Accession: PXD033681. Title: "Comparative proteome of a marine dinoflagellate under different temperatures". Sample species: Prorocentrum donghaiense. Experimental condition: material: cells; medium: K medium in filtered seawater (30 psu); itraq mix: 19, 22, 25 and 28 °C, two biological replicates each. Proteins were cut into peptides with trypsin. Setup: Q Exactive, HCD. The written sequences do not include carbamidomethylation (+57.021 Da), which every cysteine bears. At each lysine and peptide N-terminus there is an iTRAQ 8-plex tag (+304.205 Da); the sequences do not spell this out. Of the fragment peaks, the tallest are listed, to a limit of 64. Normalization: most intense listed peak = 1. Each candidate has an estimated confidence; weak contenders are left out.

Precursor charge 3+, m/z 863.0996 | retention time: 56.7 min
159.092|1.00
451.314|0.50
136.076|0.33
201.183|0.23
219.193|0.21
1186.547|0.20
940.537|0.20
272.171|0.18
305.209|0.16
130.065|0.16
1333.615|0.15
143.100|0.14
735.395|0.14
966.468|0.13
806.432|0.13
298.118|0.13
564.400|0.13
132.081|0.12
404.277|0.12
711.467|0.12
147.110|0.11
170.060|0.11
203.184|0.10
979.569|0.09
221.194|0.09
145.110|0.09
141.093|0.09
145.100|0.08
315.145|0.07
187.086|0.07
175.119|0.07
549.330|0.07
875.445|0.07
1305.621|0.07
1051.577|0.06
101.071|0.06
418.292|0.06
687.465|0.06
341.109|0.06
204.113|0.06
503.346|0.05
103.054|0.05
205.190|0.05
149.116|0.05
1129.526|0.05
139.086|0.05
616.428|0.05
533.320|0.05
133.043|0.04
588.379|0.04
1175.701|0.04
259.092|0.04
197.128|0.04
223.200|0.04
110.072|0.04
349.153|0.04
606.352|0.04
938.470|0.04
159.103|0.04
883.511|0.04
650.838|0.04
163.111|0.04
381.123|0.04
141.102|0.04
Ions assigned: y1 +K 451.314; y2 +I 564.400; y3 +F 711.467; y5 +GD 883.511; y6 +G 940.537; b2 +PF 549.330; b3 +G 606.352; b4 +E 735.395; b5 +A 806.432; b6 +C 966.468; b7 +Y 1129.526; b8 +G 1186.547; b9 +F 1333.615; y7-NH3 1051.577; a6 938.470; a9 1305.621; internal-WQ 315.145; internal-CYG 381.123; imm Q 101.071; imm C(cam) 133.043; imm Y 136.076; imm W 159.092; intact tag 305.209
Best hit: PFGEACYGFWQGGDFIK
Match confidence: near certain
Not ruled out: none
Chemical formula: C108[13C]14H171N27[15N]2O31S; Mass error: -2.2 ppm; Bonds covered: 13 of 16; Source protein: ribulose-bisphosphate carboxylase (rbcL, U3NHZ5); Measured neutral mass: 2586.277 Da; Order taken from the database: P1-F2, W10-Q11, G13-D14